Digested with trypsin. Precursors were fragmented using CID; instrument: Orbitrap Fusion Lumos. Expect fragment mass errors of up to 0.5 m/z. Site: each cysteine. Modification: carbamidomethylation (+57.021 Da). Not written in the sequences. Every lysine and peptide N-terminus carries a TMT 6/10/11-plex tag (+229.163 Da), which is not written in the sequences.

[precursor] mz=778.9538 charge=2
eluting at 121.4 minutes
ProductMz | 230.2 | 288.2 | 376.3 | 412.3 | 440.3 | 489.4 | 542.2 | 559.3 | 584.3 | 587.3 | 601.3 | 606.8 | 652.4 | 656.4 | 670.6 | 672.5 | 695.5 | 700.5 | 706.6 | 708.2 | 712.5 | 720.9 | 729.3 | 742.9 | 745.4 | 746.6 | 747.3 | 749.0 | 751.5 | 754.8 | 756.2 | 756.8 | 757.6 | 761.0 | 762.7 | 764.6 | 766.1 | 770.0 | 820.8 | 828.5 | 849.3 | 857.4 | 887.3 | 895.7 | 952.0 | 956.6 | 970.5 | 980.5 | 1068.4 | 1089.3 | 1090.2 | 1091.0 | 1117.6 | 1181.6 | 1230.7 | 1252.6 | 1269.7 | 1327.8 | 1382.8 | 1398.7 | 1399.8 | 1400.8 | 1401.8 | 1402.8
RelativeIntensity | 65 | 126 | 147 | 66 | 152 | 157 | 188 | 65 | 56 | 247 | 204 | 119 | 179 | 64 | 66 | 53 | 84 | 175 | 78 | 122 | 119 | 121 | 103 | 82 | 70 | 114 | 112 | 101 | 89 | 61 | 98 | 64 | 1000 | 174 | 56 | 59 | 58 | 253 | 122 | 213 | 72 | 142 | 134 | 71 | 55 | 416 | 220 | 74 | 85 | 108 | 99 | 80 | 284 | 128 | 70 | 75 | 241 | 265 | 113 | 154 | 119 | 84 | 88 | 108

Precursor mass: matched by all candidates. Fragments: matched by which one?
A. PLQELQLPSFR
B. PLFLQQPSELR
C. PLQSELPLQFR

PLFLQQPSELR, option B.

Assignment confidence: 99%
Assigned peaks:
956.6,b6
1117.6,y9
770.0,precursor-H2O++
587.3,b3
1269.7,b9
970.5,y8
828.5,b5
601.3,y5
700.5,b4
440.3,b2
857.4,y7
288.2,y2
1382.8,b10
729.3,y6
1252.6,b9-NH3
1230.7,y10
412.3,a2
584.3,y5-NH3
672.5,a4